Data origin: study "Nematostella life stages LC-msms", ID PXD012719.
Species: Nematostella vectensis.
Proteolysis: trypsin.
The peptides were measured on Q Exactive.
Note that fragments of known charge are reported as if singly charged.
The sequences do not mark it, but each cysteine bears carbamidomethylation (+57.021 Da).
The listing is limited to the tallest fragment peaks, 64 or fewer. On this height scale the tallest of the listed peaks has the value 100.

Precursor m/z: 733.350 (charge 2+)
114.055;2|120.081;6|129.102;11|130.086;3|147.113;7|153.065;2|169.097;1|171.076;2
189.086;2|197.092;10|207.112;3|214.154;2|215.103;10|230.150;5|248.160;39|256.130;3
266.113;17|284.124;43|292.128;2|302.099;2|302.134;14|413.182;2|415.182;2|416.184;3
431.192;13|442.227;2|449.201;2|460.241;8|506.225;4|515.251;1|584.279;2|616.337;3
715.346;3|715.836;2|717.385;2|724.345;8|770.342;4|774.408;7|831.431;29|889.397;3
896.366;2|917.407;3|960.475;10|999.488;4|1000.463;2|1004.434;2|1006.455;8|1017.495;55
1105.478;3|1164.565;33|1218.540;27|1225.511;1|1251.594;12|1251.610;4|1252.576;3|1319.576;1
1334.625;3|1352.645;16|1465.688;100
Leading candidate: (+42.01)-ATSFGEGGTRPDTK
Posterior probability: 99%
Other possibilities: nothing close
Formula: C61H96N18O24
Calculated monoisotopic mass: 1464.6845 Da
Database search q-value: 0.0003
Protein: Sorting nexin-3 (NEMVEDRAFT_v1g244464, A7SD93)
Organism: Nematostella vectensis
Measured neutral mass: 1464.685 Da
Residues the ladder does not order: P11-D12
Explained peaks: 147.113 y1, 248.160 y2, 460.241 y4, 616.337 y5, 717.385 y6, 774.408 y7, 831.431 y8, 960.475 y9, 1017.495 y10, 1164.565 y11, 1251.594 y12, 1352.645 y13, 114.055 b1, 215.103 b2, 302.134 b3, 449.201 b4, 506.225 b5, 1006.455 b10, 1218.540 b12, 1319.576 b13, 129.102 y1-H2O, 130.086 y1-NH3, 230.150 y2-H2O, 442.227 y4-H2O, 999.488 y10-H2O, 1000.463 y10-NH3, 1334.625 y13-H2O, 197.092 b2-H2O, 284.124 b3-H2O, 431.192 b4-H2O, 724.345 prec-H2O++, 1465.688 prec, 171.076 int(TS-H2O), 189.086 int(TS), 292.128 int(SFG), 120.081 F immonium